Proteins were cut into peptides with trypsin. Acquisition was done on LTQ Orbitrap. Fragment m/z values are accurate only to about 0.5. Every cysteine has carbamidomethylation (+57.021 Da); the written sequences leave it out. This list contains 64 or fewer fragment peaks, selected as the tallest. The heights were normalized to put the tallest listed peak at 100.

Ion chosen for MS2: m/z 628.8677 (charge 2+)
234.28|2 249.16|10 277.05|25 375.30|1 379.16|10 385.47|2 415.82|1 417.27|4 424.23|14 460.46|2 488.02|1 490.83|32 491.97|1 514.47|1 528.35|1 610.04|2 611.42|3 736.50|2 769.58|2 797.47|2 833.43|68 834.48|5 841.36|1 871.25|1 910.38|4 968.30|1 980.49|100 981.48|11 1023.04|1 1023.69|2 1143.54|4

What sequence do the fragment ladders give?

At charge 2+, a precursor m/z of 628.8677 gives a neutral mass of 1255.721 Da.

y fragments, read from the C-terminus, starting with one water and one proton (19.018):
y ion 736.50: +717.48 = a stretch that the mass alone does not identify
y ion 833.43: +96.93 = P
y ion 980.49: +147.06 = F
y ion 1143.54: +163.05 = Y
Last y -> MH+ (whole peptide): 113.19 = L/I

b series, reading in from the N-terminus, initial value a proton (1.007):
b2 277.05: +276.04 = a gap that may be E + F, or E + M(+15.99), or L/I + Y (this step gives no order)
b3 424.23: +147.18 = F
b ion 797.47: +373.24 = a stretch that the mass alone does not identify
b ion 910.38: +112.91 = L/I
b ion 1023.69: +113.31 = L/I
From the end of the b ladder to the whole peptide (MH+, less water): 215.03 = a gap that may be K/Q + S, or N + T (this step gives no order)

b 797.47 plus y 736.50 differs from the neutral mass plus two protons by 276.23 = a gap that may be E + F, or E + M(+15.99), or L/I + Y (this step gives no order)

Combined: LYFP{276.23}LL{215.03}. These steps give only the mass of each gap. L is written for L/I.

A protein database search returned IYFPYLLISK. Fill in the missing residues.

YL weighs 276.147, for the gap of 276.23.
SK weighs 215.127, for the gap of 215.03.
Its calculated mass is 1255.722 Da, and the precursor gives 1255.721.

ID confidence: very high, 99%
Labelled peaks:
980.49: y8+
833.43: y7+
490.83: y8++
277.05: b2+
424.23: b3+
981.48: y8+ 13C
249.16: a2+
834.48: y7+ 13C
417.27: y7++
910.38: b7+
1143.54: y9+
736.50: y6+
797.47: b6+
1023.69: b8+